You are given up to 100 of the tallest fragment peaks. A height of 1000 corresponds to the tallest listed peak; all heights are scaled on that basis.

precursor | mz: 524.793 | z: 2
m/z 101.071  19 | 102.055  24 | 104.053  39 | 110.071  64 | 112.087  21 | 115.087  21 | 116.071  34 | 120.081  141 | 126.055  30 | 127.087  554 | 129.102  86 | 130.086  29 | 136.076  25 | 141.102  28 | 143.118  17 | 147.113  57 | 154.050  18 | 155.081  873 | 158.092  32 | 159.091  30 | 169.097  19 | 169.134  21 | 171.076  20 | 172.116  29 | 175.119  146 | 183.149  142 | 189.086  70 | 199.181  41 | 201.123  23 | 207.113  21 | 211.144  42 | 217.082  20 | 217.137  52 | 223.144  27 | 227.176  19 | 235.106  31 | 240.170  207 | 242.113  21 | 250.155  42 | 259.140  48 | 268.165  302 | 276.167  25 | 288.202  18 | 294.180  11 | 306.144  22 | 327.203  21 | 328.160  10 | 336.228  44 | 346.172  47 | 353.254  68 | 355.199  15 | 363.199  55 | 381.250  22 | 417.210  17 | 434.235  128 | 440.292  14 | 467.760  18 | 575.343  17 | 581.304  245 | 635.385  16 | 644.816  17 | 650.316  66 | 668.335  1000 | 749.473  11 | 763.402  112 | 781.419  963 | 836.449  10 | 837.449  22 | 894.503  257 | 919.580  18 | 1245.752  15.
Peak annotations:
175.119	y1+
276.167	y2+
363.199	y3+
434.235	y4+
581.304	y5+
668.335	y6+
781.419	y7+
894.503	y8+
155.081	b2+
268.165	b3+
381.250	b4+
158.092	y1-NH3+
259.140	y2-NH3+
346.172	y3-NH3+
417.210	y4-NH3+
763.402	y7-H2O+
250.155	b3-H2O+
127.087	a2+
240.170	a3+
353.254	a4+
171.076	internal-ST-H2O
183.149	internal-PI-CO
189.086	internal-ST
199.181	internal-IL-CO
201.123	internal-LS
207.113	internal-SF-CO
211.144	internal-PI
227.176	internal-IL
235.106	internal-SF
306.144	internal-SFA
112.087	immonium R-NH3
120.081	immonium F
Interpretation: GPILSFASTR
Certainty: confident, 99%
PTMs: none
Elemental formula: C47H77N13O14
Calculated monoisotopic mass: 1047.5713 Da
Explained intensity: 84%
Bonds covered: 8 of 9
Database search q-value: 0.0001
Protein: Replication factor C subunit 5 (RFC5, P40937)
Residues: 103-112
Protein's organism: Homo sapiens
Order not shown by the fragments: G1-P2

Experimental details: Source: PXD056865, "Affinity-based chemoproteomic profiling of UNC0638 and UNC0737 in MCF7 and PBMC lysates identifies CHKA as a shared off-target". organism=Homo sapiens. Experimental condition: strain: MCF7; material: whole cell lysate; extract: affinity pull-down on immobilised UNC0965 (biotinylated UNC0638). Protease for the digest: trypsin. The instrument was Q Exactive. Fragment m/z values are singly charged equivalents where a charge could be assigned, and as recorded otherwise.